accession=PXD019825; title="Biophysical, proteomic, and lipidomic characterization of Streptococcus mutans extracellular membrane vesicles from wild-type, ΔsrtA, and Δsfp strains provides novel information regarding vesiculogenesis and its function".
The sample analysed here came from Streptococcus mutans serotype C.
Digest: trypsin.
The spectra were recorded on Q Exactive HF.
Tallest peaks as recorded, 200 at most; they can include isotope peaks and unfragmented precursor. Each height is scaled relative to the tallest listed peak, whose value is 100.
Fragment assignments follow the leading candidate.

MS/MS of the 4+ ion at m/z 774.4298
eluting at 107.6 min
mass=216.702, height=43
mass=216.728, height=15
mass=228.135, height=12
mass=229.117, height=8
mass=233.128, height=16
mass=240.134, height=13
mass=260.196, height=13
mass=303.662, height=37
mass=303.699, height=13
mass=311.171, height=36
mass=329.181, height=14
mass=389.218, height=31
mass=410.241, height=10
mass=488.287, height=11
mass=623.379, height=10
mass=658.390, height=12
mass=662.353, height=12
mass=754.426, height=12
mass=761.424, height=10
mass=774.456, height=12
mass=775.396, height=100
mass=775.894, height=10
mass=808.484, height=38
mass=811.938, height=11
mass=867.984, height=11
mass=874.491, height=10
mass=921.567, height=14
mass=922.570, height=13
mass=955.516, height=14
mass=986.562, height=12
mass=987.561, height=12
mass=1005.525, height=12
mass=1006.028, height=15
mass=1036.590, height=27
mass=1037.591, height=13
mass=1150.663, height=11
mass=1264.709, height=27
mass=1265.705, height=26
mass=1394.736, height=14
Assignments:
m/z 260.196: y2 +LK
m/z 623.379: y5 +TYV
m/z 808.484: y7 +GK
m/z 921.567: y8 +L
m/z 1036.590: y9 +D
m/z 1264.709: y11 +DL
m/z 867.984: y15²⁺
m/z 1005.525: y18²⁺ +TSS
m/z 228.135: b3 +AGV
m/z 329.181: b4 +T
m/z 986.562: b10
m/z 311.171: b4-H2O
m/z 410.241: b5-H2O
m/z 229.117: internal-LD
m/z 389.218: internal-PYK
m/z 488.287: internal-PYKV
m/z 922.570: y8 13C
m/z 987.561: b10 13C
m/z 1006.028: y18²⁺ 13C
m/z 1037.591: y9 13C
m/z 1265.705: y11 13C
Match: AGVTVAPYKVVTSSLDLEDLDLGKTYVLK [probable]
Monoisotopic mass: 3093.6849 Da | Source protein: N5-carboxyaminoimidazole ribonucleotide synthase (purK, Q8DWJ4) | Position in protein: 113-141 | Residues the ladder does not order: A1-V3, V5-V10, T12-S14, L15-E18, D19-L20, G23-K24, T25-V27, L28-K29